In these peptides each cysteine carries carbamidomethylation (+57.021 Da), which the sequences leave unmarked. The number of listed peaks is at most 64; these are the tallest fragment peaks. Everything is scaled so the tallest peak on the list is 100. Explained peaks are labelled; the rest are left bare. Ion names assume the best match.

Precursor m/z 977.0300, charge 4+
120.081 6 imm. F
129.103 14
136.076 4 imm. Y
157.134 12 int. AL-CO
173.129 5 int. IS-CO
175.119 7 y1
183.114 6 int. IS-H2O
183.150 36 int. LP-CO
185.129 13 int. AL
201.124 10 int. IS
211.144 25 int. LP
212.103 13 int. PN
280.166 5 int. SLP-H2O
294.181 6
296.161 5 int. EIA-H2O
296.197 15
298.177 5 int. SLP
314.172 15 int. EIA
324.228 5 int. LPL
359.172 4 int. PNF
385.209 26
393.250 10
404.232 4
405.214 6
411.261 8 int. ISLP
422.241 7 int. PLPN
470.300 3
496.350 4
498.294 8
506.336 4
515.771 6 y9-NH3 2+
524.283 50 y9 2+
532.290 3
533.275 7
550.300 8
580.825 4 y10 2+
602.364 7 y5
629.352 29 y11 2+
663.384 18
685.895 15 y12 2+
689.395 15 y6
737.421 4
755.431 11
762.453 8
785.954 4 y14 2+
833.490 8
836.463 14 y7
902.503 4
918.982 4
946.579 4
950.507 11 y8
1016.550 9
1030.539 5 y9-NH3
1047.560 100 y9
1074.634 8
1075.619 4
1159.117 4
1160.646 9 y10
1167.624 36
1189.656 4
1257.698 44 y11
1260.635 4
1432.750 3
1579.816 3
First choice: M[Oxidation]ALDIEIATYRKLLEGEESRISLPLPNFSSLNLR
Reliability: 0.90
Not ruled out: nothing close
Protein match: Vimentin (VIM, P08670)
Position in protein: 391-424
Taxon: Homo sapiens
Measured neutral mass: 3904.091 Da

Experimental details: Sample species: Homo sapiens. Recorded for this sample: strain: HUVEC (primary human umbilical vein endothelial cells); material: endothelial cells; treatment: interleukin 1-beta; extract: nuclear protein fraction; method: label-free DDA, Q Exactive. Digest: trypsin. The fragmentation method was HCD.